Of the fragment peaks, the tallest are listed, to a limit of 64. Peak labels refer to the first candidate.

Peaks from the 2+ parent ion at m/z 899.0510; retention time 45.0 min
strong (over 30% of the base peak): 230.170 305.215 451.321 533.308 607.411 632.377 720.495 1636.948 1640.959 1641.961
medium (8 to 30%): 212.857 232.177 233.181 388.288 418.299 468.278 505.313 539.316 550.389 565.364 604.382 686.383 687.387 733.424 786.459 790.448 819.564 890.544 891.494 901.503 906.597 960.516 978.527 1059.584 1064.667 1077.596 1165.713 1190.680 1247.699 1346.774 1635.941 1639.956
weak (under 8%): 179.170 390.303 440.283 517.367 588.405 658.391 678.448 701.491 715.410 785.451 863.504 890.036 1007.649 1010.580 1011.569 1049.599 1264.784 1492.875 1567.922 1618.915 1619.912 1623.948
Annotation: y(1) (451.321); y(2) (550.389); y(3) (607.411); y(4) (720.495); y(5) (819.564); y(6) (906.597); y(7) (1007.649); y(8) (1064.667); y(9) (1165.713); y(10) (1264.784); b(2) (533.308); b(3) (632.377); b(4) (733.424); b(5) (790.448); b(6) (891.494); b(7) (978.527); b(8) (1077.596); b(9) (1190.680); b(10) (1247.699); b(11) (1346.774); b(4)-H2O (715.410); b(7)-H2O (960.516); b(8)-H2O (1059.584); a(2) (505.313); a(3) (604.382); a(6) (863.504); a(8) (1049.599); precursor-H2O^2+ (890.036); whole tag (305.215); precursor-H2O^2+ M+1 (890.544)
Sequence: [TMTpro]-PMVTGTSVLGVK[TMTpro], 90%
Theoretical neutral mass: 1796.0727 Da
Mass error: +8.2 ppm
Matched intensity: 62%
Backbone bonds with an ion: 10 of 11
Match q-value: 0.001
Source protein: Proteasome subunit beta type-4 (PSMB4, P28070)
Protein positions: 49-60

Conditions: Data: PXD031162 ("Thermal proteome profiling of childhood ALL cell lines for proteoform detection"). Sample origin: Homo sapiens. Sample details: material: cells; health: childhood B cell precursor acute lymphoblastic leukemia; extract: soluble protein after heat treatment; fraction: 56. Proteins were subjected to digestion with trypsin. Instrument used: Q Exactive HF. Fragmentation used: HCD.